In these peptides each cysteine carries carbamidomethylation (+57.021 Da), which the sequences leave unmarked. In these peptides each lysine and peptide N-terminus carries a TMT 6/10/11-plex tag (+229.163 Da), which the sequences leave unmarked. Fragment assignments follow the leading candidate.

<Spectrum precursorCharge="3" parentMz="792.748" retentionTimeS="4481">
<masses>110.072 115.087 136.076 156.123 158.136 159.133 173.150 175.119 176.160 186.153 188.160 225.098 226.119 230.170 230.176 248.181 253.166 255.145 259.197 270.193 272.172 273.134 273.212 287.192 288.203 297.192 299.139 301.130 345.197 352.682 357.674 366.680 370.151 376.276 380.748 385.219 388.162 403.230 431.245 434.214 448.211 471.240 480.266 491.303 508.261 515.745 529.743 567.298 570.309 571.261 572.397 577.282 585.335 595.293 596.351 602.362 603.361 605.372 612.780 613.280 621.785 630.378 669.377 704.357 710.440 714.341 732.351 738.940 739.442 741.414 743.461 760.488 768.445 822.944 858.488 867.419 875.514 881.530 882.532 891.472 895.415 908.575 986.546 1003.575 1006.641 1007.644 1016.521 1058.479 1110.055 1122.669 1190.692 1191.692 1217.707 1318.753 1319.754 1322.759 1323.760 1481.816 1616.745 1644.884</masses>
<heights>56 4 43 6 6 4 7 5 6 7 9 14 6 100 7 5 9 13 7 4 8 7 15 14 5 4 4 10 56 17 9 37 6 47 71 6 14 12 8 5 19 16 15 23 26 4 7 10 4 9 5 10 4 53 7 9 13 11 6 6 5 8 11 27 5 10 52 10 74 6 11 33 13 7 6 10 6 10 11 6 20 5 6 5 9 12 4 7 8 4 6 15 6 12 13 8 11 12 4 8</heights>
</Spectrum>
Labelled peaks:
| m/z | ion |
|---|---|
| 110.072 | imm H |
| 136.076 | imm Y |
| 225.098 | SH internal |
| 230.170 | intact tag |
| 270.193 | LR internal |
| 273.134 | HY-CO internal |
| 301.130 | HY internal |
| 345.197 | b1 |
| 357.674 | b4-H2O 2+ |
| 366.680 | b4 2+ |
| 370.151 | YSH-H2O internal |
| 376.276 | y1 |
| 380.748 | y4 2+ |
| 385.219 | DLR internal |
| 388.162 | YSH internal |
| 448.211 | b5 2+ |
| 480.266 | a2 |
| 491.303 | y2 |
| 508.261 | b2 |
| 529.743 | b6 2+ |
| 567.298 | a3 |
| 571.261 | b7-H2O 2+ |
| 577.282 | b3-H2O |
| 595.293 | b3 |
| 621.785 | b8-H2O 2+ |
| 630.378 | y3-NH3 |
| 704.357 | a4 |
| 714.341 | b4-H2O |
| 732.351 | b4 |
| 741.414 | y10 2+ |
| 743.461 | y4-NH3 |
| 760.488 | y4 |
| 822.944 | y11 2+ |
| 858.488 | y5-NH3 |
| 867.419 | a5 |
| 875.514 | y5 |
| 891.472 | y12 2+ |
| 895.415 | b5 |
| 986.546 | y6-NH3 |
| 1003.575 | y6 |
| 1016.521 | y14 2+ |
| 1058.479 | b6 |
| 1217.707 | y8 |
| 1318.753 | y9 |
| 1319.754 | y9 M+1 |
| 1481.816 | y10 |
| 1616.745 | b11 |
| 1644.884 | y11 |
Candidate sequences:
1. DYSHYYTTIQDLRDK [99%]
Mods: only the fixed ones
Chemical formula: C101[13C]8H164N24[15N]2O33
Monoisotopic mass: 2375.2163 Da
Cleavages seen: 12 of 14
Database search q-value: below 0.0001
Source protein: Keratin, type I cytoskeletal 19 (KRT19, P08727)
Protein positions: 126-140
Protein's organism: Homo sapiens
Observed mass: 2375.222 Da

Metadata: Sample species: Homo sapiens. Recorded for this sample: run type: fraction series; material: cells; fraction: 4. The proteins underwent trypsin digestion. Fragmentation: HCD; instrument: Q Exactive HF.